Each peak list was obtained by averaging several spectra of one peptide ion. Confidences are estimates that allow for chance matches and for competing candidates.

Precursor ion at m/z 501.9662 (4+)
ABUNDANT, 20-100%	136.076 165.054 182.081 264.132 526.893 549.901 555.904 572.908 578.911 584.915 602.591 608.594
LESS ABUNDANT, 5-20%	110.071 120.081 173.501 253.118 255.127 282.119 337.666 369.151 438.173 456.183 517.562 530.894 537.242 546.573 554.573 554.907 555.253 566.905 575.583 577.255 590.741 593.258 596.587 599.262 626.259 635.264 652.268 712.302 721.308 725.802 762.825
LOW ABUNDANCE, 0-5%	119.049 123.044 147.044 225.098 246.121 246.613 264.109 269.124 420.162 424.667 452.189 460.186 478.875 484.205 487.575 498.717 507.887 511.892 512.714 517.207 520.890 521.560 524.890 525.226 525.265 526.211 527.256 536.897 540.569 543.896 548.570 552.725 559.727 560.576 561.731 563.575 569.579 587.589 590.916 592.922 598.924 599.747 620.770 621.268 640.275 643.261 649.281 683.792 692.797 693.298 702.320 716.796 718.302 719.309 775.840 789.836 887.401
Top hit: SGHSSVFGQHESGSGHSSAY (prob. 0.99)
PTMs: none
Elemental formula: C83H117N27O32
Species: Homo sapiens
Order not fixed by the main ion series: S1-H3, G8-Q9, H10-E11
Peak annotations:
mz,ion
110.071,immonium H
120.081,immonium F
136.076,immonium Y
182.081,y1
225.098,internal HS
253.118,y2
264.109,b3-H2O
269.124,b6-H2O++
282.119,b3
369.151,b4
438.173,b5-H2O
452.189,internal GQHE
456.183,b5
484.205,y14+++
526.893,b16+++
527.256,a6
537.242,b6-H2O
555.253,b6
555.904,b17+++
559.727,y11++
577.255,b11++
584.915,b18+++
608.594,b19+++
620.770,b12++
621.268,y6
640.275,b13-H2O++
643.261,y13-H2O++
649.281,b13++
652.268,y13++
683.792,b14-H2O++
692.797,b14++
693.298,b14++ M+1
702.320,b7
712.302,b15-H2O++
716.796,y14-H2O++
721.308,b15++
725.802,y14++
789.836,b16++
887.401,b9

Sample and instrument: The material is from Homo sapiens. These are HCD spectra.